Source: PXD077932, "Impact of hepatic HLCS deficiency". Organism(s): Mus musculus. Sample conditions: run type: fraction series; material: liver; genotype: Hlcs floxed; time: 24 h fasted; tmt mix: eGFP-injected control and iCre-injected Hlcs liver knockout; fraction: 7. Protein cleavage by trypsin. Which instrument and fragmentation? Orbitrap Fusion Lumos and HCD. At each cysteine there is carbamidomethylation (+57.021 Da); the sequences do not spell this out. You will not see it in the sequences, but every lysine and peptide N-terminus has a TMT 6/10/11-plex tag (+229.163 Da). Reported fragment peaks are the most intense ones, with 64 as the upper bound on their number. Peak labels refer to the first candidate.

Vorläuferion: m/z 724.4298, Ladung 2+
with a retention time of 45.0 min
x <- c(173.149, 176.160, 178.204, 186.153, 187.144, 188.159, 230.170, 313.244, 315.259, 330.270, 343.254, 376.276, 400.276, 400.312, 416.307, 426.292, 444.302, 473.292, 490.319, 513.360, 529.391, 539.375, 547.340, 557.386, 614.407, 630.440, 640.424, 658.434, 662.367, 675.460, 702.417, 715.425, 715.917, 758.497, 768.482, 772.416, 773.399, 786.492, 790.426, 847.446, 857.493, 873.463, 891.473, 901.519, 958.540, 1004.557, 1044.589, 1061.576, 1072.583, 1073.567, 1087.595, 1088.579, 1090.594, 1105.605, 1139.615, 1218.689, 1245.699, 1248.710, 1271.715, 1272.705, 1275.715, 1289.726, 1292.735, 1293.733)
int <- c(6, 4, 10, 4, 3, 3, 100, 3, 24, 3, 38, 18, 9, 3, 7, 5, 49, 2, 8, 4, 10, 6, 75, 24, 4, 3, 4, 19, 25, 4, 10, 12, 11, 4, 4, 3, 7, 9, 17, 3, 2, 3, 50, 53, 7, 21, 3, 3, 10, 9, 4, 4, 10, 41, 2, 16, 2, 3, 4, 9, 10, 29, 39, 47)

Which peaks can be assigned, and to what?
230.17 is cleaved tag | 315.26 is a(1) | 343.25 is b(1) | 376.28 is y(1) | 416.31 is a(2) | 426.29 is b(2)-H2O | 444.30 is b(2) | 473.29 is y(2)-NH3 | 490.32 is y(2) | 529.39 is a(3) | 539.38 is b(3)-H2O | 547.34 is y(3) | 557.39 is b(3) | 630.44 is a(4) | 640.42 is b(4)-H2O | 658.43 is b(4) | 662.37 is y(4) | 715.43 is precursor-H2O++ | 715.92 is precursor-NH3++ | 758.50 is a(5) | 768.48 is b(5)-H2O | 772.42 is y(5)-H2O | 773.40 is y(5)-NH3 | 786.49 is b(5) | 790.43 is y(5) | 873.46 is y(6)-H2O | 891.47 is y(6) | 901.52 is b(6) | 958.54 is b(7) | 1004.56 is y(7) | 1044.59 is a(8) | 1072.58 is b(8) | 1087.60 is y(8)-H2O | 1088.58 is y(8)-NH3 | 1105.61 is y(8)

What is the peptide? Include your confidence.
LTITQDGNK
ID confidence: almost certain, 99%